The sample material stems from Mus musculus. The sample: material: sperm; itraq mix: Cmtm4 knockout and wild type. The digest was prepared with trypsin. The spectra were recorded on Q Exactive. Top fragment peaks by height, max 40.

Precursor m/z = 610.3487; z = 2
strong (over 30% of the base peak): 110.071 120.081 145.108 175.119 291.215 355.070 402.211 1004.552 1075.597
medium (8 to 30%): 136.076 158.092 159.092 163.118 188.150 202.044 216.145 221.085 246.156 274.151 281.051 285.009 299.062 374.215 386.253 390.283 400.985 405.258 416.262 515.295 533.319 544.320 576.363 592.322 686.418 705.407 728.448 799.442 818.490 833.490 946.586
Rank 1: [iTRAQ4plex]-AGELIGNFVR (confidence 99%)
Molecular formula: C52[13C]3H90N15[15N]O15
Monoisotopic mass: 1218.6843 Da
Explained intensity: 36%
Cleavages seen: 6 of 9
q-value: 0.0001
Protein match: Phosducin-like protein (Pdcl, Q9DBX2)
Protein positions: 241-250
Neutral mass: 1218.683 Da
Explained peaks: {"y1": 175.119, "imm(F)": 120.081, "y9": 1004.552, "tag ion": 145.108, "b3": 402.211, "b4": 515.295, "y7": 818.490, "y5": 592.322, "y6": 705.407, "b7": 799.442, "y1-NH3": 158.092, "b1": 216.145, "a3": 374.215, "a1": 188.150}